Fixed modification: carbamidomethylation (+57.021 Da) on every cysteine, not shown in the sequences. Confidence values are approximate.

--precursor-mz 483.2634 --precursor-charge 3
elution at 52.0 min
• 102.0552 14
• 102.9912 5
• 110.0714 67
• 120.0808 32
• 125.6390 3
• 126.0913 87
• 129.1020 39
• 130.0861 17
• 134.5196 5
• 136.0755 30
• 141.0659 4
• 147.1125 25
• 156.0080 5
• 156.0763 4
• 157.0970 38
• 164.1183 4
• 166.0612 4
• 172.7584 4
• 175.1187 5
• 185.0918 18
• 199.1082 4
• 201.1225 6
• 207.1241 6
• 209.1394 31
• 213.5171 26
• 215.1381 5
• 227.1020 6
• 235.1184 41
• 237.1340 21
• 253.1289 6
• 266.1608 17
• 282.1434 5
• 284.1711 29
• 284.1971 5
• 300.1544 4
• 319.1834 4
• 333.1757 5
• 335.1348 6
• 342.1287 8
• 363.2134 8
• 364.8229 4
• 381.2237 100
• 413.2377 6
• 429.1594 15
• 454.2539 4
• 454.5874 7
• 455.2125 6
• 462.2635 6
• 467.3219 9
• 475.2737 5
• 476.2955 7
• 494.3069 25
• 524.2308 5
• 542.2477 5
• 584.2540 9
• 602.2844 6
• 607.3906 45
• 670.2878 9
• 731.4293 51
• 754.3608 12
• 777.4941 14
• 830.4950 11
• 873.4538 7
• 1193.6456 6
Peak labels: y1 = 147.1125 | y2 = 284.1711 | y3 = 381.2237 | y4 = 494.3069 | y5 = 607.3906 | y6 = 777.4941 | y11(3+) = 454.2539 | b2 = 185.0918 | b4 = 429.1594 | b5 = 542.2477 | y1-18 = 129.1020 | y1-17 = 130.0861 | y2-18 = 266.1608 | y3-18 = 363.2134 | y4-18 = 476.2955 | b5-18 = 524.2308 | a2 = 157.0970 | internal-PED = 342.1287 | internal-LEK(ac) = 413.2377 | internal-PEDL = 455.2125 | internal-PEDLE = 584.2540 | internal-PEDLEK(ac) = 754.3608 | E immonium = 102.0552 | H immonium = 110.0714 | K(ac)-17 immonium = 126.0913
Suggested sequence: SPEDLEK(ac)LLPHK - confident
Mods: acetylation on K7 | Precursor mass error: -2.4 ppm | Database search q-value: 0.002 | From protein: Glucose-6-phosphate isomerase (Gpi, P06745) | Protein positions: 455-466 | Neutral mass: 1446.768 Da

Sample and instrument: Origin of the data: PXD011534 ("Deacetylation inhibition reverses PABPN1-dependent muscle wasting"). The analysed material came from Mus musculus. Recorded for this sample: genotype: PABPN1 knockdown (shRNA); extract: acetyl-lysine peptide enrichment. Digest: trypsin. Which instrument? Q Exactive.